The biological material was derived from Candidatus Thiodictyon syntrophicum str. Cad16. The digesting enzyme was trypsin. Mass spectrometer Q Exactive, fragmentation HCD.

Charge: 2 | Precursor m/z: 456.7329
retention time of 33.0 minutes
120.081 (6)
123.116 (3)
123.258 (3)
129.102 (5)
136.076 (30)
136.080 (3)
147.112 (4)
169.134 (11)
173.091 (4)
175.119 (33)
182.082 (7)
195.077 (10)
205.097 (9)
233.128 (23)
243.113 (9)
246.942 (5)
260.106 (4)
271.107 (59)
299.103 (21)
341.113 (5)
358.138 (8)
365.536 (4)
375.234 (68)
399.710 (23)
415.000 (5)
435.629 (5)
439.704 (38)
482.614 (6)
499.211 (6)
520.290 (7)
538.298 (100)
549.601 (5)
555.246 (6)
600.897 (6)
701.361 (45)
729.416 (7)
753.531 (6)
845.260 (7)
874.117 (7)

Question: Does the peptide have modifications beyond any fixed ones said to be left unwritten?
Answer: No.

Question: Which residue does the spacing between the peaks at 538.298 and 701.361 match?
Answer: The two peaks differ by 163.063; this matches tyrosine (Y), residue mass 163.063.

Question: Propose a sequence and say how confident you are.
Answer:
1. NPYYSLR: confident

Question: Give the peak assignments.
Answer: 136.076: Y immonium; 175.119: y1; 195.077: b2-17; 358.138: b3-17; 375.234: y3; 399.710: y6(2+); 520.290: y4-18; 538.298: y4; 701.361: y5

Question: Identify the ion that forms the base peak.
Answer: The ion observed at m/z 538.298 is y4. It represents the last 4 residues (YSLR), charge 1+.

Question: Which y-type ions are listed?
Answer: y1, y3, y4, y5 and y6.

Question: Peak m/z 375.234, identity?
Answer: The peak at m/z 375.234 belongs to y3, i.e. the last 3 residues (SLR), charge 1+.